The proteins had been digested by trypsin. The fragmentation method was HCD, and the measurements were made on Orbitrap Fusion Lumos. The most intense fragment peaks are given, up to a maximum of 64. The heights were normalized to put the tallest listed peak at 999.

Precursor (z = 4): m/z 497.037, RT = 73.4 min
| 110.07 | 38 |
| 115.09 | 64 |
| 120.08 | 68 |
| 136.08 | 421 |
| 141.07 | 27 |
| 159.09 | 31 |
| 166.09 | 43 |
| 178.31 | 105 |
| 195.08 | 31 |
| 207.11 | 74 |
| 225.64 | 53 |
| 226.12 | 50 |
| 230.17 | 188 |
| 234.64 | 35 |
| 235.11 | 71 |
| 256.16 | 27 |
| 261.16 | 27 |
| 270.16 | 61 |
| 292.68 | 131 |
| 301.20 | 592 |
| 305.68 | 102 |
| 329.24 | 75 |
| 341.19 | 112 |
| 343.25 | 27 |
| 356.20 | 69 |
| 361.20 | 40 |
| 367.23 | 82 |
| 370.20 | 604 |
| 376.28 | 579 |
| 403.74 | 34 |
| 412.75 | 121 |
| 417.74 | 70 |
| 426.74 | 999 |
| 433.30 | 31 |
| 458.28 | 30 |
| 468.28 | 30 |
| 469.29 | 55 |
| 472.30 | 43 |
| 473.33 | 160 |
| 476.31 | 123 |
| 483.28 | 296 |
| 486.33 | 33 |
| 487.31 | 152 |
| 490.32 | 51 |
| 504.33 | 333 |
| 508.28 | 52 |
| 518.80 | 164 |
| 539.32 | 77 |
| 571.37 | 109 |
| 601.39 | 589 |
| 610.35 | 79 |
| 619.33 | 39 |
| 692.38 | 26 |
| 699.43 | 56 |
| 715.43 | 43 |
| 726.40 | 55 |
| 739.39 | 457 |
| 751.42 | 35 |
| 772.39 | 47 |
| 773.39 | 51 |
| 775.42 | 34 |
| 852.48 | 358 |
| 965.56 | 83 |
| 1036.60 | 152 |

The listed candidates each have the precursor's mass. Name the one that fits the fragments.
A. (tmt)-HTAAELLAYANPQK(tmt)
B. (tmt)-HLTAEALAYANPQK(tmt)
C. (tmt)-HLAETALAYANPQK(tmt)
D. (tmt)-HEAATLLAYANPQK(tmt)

Option: A; peptide: (tmt)-HTAAELLAYANPQK(tmt).

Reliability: 0.99
What each peak is: 110.07 = H immonium | 136.08 = Y immonium | 207.11 = int AY-CO | 225.64 = b2-H2O++ | 226.12 = int PQ | 230.17 = intact tag | 234.64 = b2++ | 235.11 = int AY | 261.16 = b3-H2O++ | 270.16 = b3++ | 292.68 = y3-NH3++ | 301.20 = y3++ | 305.68 = b4++ | 361.20 = b5-H2O++ | 367.23 = b1+ | 370.20 = b5++ | 376.28 = y1+ | 417.74 = b6-H2O++ | 426.74 = b6++ | 468.28 = b2+ | 483.28 = b7++ | 486.33 = y2-H2O+ | 487.31 = y2-NH3+ | 504.33 = y2+ | 518.80 = b8++ | 539.32 = b3+ | 601.39 = y3+ | 610.35 = b4+ | 715.43 = y4+ | 739.39 = b5+ | 852.48 = b6+ | 965.56 = b7+ | 1036.60 = b8+